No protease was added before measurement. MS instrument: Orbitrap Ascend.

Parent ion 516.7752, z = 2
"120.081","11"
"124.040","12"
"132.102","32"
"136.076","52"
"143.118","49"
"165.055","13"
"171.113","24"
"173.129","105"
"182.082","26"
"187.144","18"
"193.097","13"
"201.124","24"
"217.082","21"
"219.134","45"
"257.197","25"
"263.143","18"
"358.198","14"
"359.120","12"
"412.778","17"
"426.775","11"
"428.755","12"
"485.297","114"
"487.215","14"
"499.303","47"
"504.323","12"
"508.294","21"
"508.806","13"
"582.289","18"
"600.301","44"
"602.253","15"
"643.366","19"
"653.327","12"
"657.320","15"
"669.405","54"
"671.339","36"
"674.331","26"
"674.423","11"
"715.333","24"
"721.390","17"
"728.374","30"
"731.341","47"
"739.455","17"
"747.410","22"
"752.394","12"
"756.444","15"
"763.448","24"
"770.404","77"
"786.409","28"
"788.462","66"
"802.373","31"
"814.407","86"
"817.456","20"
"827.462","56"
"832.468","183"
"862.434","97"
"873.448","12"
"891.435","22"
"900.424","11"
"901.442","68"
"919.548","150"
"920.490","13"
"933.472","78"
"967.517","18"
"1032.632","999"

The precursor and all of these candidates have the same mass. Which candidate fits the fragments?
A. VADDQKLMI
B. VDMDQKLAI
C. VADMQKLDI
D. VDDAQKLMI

A
Matching the b and y ions to the spectrum gives 10 for A, 3 for B, 7 for C and 7 for D.

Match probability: 99%
Marked peaks:
y1	132.102
a2	143.118
b2	171.113
y2	263.143
y4	504.323
b6	657.320
y6	747.410
b7-18	752.394
b7	770.404
y7	862.434
a8	873.448
b8	901.442
y8	933.472
Probably co-isolated: DENSRLVSL, 2+, precursor 516.77. Ions: y2 219.134, b3 359.120, b5 602.253, y6 674.423, b6 715.333, y7 788.462, b7 814.407